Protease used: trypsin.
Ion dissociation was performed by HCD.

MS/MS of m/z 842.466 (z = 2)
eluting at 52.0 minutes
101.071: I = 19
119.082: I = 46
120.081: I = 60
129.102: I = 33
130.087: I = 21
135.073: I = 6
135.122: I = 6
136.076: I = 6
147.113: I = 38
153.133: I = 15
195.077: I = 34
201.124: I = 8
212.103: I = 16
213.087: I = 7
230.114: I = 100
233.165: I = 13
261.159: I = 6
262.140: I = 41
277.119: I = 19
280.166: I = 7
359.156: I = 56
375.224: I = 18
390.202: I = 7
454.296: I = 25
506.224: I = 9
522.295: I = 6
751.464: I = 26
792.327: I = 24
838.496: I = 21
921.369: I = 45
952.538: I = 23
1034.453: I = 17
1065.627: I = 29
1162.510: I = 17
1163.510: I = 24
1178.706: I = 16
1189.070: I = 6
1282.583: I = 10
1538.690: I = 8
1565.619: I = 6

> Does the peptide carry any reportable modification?
Yes, a heavy SILAC label on K15.

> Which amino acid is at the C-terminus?
K = lysine.

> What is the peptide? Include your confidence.
TQEFILNSPTVTSIK(+6.02)
Conf.: almost certain

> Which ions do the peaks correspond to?
101.07 -> immonium Q; 120.08 -> immonium F; 135.12 -> y1-H2O+; 153.13 -> y1+; 201.12 -> int. TV; 212.10 -> b2-H2O+; 213.09 -> b2-NH3+; 230.11 -> b2+; 233.17 -> int. FI-CO; 261.16 -> int. FI; 277.12 -> int. EF; 359.16 -> b3+; 390.20 -> int. EFI; 454.30 -> y4+; 506.22 -> b4+; 751.46 -> y7+; 838.50 -> y8+; 952.54 -> y9+; 1065.63 -> y10+; 1178.71 -> y11+

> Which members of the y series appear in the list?
y1, y4, y7, y8, y9, y10 and y11.

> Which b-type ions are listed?
b2, b3 and b4.